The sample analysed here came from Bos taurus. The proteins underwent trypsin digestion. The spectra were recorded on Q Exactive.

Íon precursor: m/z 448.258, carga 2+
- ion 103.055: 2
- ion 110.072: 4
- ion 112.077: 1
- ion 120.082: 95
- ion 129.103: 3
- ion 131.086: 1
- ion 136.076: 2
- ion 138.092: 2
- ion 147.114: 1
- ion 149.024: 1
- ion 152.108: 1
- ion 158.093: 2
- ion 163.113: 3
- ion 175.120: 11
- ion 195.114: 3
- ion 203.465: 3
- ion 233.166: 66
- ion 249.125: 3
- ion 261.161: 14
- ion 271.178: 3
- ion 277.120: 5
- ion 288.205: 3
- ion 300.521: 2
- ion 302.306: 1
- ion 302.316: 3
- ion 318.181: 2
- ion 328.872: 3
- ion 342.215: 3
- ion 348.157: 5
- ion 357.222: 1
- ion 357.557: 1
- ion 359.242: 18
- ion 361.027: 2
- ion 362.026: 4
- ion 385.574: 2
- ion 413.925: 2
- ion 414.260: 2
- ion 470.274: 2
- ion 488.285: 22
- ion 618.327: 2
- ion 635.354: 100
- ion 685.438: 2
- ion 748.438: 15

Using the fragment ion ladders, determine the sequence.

With m/z 448.258 and charge 2+, the precursor has a neutral mass of 894.501 Da.

With water plus a proton (19.018) as the starting point, the y ladder from the C-terminus reads:
y1 175.120: +156.102 = R
y2 288.205: +113.085 = L/I
y3 359.242: +71.037 = A
y4 488.285: +129.043 = E
y5 635.354: +147.069 = F
y6 748.438: +113.084 = L/I
Spacing between the final y ion and MH+: 147.07 = F

For the matched peptide, FLFEALR, the calculated mass is 894.496 Da. The ladders do not distinguish L from I.

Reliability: firm
Peaks accounted for: imm(F) = 120.08; y1-NH3 = 158.09; y1 = 175.12; a2 = 233.17; int FE-CO = 249.13; b2 = 261.16; y2-NH3 = 271.18; int FE = 277.12; y2 = 288.21; y5²⁺ = 318.18; y3-NH3 = 342.22; int FEA = 348.16; y3 = 359.24; y4-H2O = 470.27; y4 = 488.29; y5-NH3 = 618.33; y5 = 635.35; y6 = 748.44